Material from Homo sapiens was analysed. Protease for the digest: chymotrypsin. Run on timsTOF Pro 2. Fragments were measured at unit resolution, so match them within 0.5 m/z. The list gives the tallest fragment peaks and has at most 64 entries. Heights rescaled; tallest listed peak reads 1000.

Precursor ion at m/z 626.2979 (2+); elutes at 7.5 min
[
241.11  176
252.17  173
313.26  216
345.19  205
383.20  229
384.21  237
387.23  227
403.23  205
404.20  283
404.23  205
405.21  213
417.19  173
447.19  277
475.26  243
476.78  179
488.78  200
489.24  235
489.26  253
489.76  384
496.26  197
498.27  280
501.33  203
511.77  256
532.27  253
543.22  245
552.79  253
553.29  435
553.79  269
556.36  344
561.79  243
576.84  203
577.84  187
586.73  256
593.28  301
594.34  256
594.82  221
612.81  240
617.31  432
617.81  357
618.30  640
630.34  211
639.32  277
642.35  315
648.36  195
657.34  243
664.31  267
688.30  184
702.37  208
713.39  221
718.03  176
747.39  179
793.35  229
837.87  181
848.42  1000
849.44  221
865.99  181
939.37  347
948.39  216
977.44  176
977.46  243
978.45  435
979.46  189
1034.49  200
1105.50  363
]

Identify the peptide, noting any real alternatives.
ALKSM[Oxidation]TEAEQQ (prob. 99%)

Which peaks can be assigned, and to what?
  313.26 b3
  383.20 b4-NH3
  387.23 y3-NH3
  404.20 y3
  475.26 y4
  553.29 b10^2
  617.31 parent-H2O^2
  630.34 b6-H2O
  648.36 b6
  688.30 y6-NH3
  848.42 b8
  849.44 b8 iso1
  939.37 y8
  977.46 b9
  1105.50 b10

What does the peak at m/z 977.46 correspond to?
At m/z 977.46 the ion is b9, which denotes the first 9 residues (ALKSMTEAE), charge 1+.

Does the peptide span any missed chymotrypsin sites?
1 missed: after L2.